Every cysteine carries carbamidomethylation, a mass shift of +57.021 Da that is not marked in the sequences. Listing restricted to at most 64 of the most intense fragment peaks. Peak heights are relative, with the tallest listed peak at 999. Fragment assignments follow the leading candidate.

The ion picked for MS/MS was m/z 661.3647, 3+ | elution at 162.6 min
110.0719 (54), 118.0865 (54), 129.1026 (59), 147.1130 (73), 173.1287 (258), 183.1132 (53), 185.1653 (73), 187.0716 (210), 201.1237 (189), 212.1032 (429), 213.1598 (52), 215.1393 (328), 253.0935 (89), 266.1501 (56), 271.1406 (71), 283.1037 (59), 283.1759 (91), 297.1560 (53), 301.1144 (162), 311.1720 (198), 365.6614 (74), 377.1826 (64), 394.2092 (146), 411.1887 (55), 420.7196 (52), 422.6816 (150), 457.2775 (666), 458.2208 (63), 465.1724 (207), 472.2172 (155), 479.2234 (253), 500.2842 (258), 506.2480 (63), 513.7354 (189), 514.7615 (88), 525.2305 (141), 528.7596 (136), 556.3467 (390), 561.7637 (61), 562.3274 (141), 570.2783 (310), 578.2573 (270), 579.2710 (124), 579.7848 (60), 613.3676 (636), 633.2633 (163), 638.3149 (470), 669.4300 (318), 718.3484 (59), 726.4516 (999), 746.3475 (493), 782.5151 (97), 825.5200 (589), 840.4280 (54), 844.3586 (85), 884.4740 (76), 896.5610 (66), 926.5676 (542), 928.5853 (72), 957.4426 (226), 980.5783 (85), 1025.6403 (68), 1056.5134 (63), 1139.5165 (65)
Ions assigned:
- 118.0865: y1 +V
- 215.1393: y2 +P
- 500.2842: y4 +RE
- 613.3676: y5 +L
- 726.4516: y6 +L
- 825.5200: y7 +V
- 926.5676: y8 +T
- 1025.6403: y9 +V
- 578.2573: b5
- 746.3475: b7 +PA
- 957.4426: b9 +PN
- 479.2234: b9 2+
- 1056.5134: b10 +V
- 528.7596: b10 2+
- 884.4740: b16 2+
- 570.2783: b11-H2O 2+
- 718.3484: a7
- 173.1287: internal-VT-CO
- 183.1132: internal-VT-H2O
- 185.1653: internal-VL-CO
- 201.1237: internal-VT
- 212.1032: internal-PN
- 213.1598: internal-VL
- 253.0935: internal-DH
- 266.1501: internal-PAP
- 311.1720: internal-PNV
- 465.1724: internal-PDHD
- 633.2633: internal-PDHDPA
- 110.0719: immonium H
Proposed sequence: IPDHDPAPNVTVLLREPV
Estimated confidence: 0.99
Alternative assignments: none in contention
PTMs: none
Chemical formula: C89H144N24O27
Intensity explained: 60%
Bonds covered: 10 of 17
Source protein: Ribosome-binding protein 1 (RRBP1, Q9P2E9)
Residues: 83-100
Organism: Homo sapiens
Order not fixed by the main ion series: I1-D5, P6-A7, P8-N9, R15-E16

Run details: The specimen is from Homo sapiens. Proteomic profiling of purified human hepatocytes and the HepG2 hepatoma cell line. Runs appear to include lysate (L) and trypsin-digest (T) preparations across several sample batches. The sample: method: Q Exactive, LC-MS/MS. Fragmentation method: HCD.